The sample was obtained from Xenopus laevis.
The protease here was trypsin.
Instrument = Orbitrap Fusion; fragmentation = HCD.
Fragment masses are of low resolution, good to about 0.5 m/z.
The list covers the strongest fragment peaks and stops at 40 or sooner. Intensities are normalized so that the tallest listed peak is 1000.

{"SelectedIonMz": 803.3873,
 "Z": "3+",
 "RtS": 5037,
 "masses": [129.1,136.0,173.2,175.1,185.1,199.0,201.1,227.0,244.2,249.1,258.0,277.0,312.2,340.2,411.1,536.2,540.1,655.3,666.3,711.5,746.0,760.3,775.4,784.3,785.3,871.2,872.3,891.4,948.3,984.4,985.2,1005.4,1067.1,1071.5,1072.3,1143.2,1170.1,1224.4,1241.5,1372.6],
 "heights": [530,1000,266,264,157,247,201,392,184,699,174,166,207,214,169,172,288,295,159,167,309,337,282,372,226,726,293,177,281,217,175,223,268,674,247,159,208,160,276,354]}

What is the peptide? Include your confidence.
LYPELEQYMGLSLSEDEVHR [confident]

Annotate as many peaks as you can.
175.1: y1 +R, 312.2: y2 +H, 411.1: y3 +V, 540.1: y4 +E, 655.3: y5 +D, 784.3: y6 +E, 871.2: y7 +S, 984.4: y8 +L, 1071.5: y9 +S, 536.2: y9++, 1241.5: y11 +GL, 1372.6: y12 +M, 711.5: y18+++, 277.0: b2 +LY, 1224.4: b10, 760.3: b13-H2O++, 249.1: a2, 136.0: Imm-Y, 785.3: y6 isotope, 872.3: y7 isotope, 1072.3: y9 isotope

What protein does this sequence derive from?
MGC81274 protein (sdcbp.L, Q66JA3), residues 49 to 68.